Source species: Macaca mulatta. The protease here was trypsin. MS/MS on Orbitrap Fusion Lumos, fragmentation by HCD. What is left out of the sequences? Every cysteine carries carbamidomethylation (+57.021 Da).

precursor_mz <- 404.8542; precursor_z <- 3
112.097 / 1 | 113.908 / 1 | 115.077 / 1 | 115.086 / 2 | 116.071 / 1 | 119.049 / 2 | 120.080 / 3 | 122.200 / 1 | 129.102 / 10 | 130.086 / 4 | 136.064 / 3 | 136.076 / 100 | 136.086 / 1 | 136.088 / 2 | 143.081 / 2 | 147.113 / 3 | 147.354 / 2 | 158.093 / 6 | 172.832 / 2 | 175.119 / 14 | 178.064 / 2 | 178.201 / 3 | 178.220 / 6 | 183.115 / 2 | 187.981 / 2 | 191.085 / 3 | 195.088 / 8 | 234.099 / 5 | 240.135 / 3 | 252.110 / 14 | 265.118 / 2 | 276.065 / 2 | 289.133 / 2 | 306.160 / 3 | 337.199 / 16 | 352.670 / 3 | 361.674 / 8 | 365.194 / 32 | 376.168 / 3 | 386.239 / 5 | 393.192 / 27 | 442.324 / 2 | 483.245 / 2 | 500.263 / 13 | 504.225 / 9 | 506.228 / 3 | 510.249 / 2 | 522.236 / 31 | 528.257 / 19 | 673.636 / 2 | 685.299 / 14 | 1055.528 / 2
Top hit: HGGLYYESMR (99%)
Precursor mass error: +1.2 ppm
Explained intensity: 77%
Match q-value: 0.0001
Neutral mass: 1211.541 Da
Residues the ladder does not order: H1-G2
Peaks accounted for: {"imm Y": 136.076, "y1-NH3": 158.093, "y1": 175.119, "b2": 195.088, "b3-H2O": 234.099, "b3": 252.110, "y2-NH3": 289.133, "y2": 306.160, "a4": 337.199, "b4": 365.194, "y3-NH3": 376.168, "y3": 393.192, "a5": 500.263, "y4-H2O": 504.225, "b5-H2O": 510.249, "y4": 522.236, "b5": 528.257, "y5": 685.299}